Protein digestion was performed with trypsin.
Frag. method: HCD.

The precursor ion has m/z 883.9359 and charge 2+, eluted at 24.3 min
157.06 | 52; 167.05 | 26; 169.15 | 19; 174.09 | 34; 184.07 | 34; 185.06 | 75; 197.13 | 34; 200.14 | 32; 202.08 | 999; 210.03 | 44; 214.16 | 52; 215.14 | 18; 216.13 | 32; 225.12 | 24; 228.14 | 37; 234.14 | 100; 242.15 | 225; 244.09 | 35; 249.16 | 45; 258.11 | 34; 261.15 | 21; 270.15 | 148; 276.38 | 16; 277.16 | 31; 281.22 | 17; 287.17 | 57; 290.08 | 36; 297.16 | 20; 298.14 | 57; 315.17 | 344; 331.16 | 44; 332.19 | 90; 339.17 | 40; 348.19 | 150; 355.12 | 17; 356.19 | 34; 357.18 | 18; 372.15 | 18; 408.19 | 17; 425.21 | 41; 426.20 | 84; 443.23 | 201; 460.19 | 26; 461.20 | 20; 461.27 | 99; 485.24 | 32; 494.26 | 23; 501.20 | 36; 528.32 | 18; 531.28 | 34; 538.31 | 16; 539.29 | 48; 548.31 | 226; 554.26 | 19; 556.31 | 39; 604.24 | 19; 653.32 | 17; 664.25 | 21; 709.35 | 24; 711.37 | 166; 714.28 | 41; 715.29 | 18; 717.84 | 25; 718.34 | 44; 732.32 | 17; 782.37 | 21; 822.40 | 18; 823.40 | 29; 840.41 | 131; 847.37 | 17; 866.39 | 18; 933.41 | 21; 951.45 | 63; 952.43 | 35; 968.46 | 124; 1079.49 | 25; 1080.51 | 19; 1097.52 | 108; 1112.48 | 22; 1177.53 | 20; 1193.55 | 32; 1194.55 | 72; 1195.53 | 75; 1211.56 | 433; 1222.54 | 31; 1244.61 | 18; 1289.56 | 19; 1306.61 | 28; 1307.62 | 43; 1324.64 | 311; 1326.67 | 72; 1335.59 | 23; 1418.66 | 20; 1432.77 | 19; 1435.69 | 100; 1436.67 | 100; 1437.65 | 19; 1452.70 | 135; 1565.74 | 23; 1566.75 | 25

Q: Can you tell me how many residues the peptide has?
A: Length: 15 residues.

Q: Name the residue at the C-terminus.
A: Lysine, i.e. K.

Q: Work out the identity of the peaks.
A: 234.14 y2; 348.19 y3; 461.27 y4; 548.31 y5; 711.37 y6; 840.41 y7; 968.46 y8; 1097.52 y9; 1211.56 y10; 1324.64 y11; 1452.70 y12; 202.08 b2; 315.17 b3; 443.23 b4; 556.31 b5; 216.13 y2-H2O; 331.16 y3-NH3; 531.28 y5-NH3; 822.40 y7-H2O; 951.45 y8-NH3; 1079.49 y9-H2O; 1193.55 y10-H2O; 1307.62 y11-NH3; 718.34 y12-NH3++; 184.07 b2-H2O; 185.06 b2-NH3; 297.16 b3-H2O; 298.14 b3-NH3; 426.20 b4-NH3; 539.29 b5-NH3; 653.32 b6-NH3; 782.37 b7-NH3; 1289.56 b11-NH3; 174.09 a2; 287.17 a3; 528.32 a5; 200.14 int. NI-CO; 214.16 int. IQ-CO; 228.14 int. NI; 242.15 int. IQ; 244.09 int. NE; 258.11 int. EQ; 339.17 int. INE-H2O; 356.19 int. NIQ; 357.18 int. INE; 485.24 int. QINE; 501.20 int. NEQE

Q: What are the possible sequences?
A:
#1 SNIQINEQEYSLNSK - firm

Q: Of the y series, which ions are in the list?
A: y2, y3, y4, y5, y6, y7, y8, y9, y10, y11 and y12.

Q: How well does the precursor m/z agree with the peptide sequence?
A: The mass error is +5.1 ppm, as the calculated m/z is 883.9314.

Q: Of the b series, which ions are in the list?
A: b2, b3, b4 and b5.

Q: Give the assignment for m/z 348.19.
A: You are looking at y3 at m/z 348.19, which corresponds to the last 3 residues (NSK), charge 1+.